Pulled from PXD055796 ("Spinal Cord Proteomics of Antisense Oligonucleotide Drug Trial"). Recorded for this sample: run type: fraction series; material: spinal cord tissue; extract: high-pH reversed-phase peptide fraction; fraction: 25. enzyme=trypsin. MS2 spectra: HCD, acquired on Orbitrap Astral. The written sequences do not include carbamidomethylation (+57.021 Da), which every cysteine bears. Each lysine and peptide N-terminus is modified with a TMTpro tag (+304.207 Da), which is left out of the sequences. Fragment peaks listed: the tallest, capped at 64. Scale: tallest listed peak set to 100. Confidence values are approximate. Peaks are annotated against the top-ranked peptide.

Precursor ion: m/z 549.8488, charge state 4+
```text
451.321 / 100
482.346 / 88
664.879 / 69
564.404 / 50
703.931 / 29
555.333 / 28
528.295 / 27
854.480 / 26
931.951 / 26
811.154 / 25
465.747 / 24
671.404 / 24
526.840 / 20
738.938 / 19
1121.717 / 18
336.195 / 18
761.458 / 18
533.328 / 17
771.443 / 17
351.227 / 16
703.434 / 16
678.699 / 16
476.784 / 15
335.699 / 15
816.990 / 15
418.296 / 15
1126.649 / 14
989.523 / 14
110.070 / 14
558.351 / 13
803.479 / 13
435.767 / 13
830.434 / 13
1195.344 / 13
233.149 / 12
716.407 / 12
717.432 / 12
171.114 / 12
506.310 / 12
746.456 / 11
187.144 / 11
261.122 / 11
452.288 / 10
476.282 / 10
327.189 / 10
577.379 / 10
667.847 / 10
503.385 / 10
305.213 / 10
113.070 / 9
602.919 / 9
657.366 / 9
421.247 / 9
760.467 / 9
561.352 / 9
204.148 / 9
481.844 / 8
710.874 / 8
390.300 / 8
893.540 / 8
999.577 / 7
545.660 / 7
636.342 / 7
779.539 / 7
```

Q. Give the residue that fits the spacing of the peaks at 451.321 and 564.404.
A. Gap of 113.083 observed, consistent with residue mass 113.084 for leucine or isoleucine (L/I).

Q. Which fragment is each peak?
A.
y1: 451.32
y2: 564.40
b1: 418.30
b3++: 482.35
b7++: 703.43
b8++: 760.47
b9++: 816.99
a1: 390.30
a2: 503.39
cleaved tag: 305.21

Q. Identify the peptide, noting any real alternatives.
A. ILKPTDENLLK
Assignment confidence: 0.98

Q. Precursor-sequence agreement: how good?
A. The error is -2.3 ppm relative to the theoretical m/z of 549.8500.

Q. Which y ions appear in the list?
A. y1 and y2.